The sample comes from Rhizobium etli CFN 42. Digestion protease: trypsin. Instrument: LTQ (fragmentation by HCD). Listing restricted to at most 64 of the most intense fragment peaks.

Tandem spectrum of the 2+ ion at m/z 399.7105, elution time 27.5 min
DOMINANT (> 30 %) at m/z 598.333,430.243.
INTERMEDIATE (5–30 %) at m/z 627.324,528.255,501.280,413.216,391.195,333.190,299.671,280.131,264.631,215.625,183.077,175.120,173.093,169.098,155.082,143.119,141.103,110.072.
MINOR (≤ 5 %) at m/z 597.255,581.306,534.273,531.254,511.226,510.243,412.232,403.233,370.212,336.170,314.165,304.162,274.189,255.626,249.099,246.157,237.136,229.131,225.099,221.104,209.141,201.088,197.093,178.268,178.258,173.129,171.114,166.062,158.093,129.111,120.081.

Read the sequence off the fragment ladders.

From precursor m/z 399.7105 and charge 2+, the neutral mass comes to 797.406 Da.

With water plus a proton (19.018) as the starting point, the y ladder from the C-terminus reads:
y1 175.120: +156.102 = R
y2 246.157: +71.037 = A
y3 333.190: +87.033 = S
y4 430.243: +97.053 = P
y5 501.280: +71.037 = A
y6 598.333: +97.053 = P
Last y -> MH+ (whole peptide): 200.08 = possibly A + E

Partial sequence: <gap 200.08>PAPSAR.

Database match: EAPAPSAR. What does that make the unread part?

200.08 Da is EA, whose residues add up to 200.080.
Calculated mass 797.403 Da; observed 797.406 Da.

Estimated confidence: very strong
Labelled peaks:
  141.10 internal AP-CO
  158.09 y1-NH3
  169.10 internal AP
  173.09 a2
  175.12 y1
  183.08 b2-H2O
  201.09 b2
  215.63 y4^2
  229.13 y2-NH3
  246.16 y2
  280.13 b3-H2O
  299.67 y6^2
  333.19 y3
  391.20 parent-NH3^2
  412.23 y4-H2O
  413.22 y4-NH3
  430.24 y4
  501.28 y5
  581.31 y6-NH3
  598.33 y6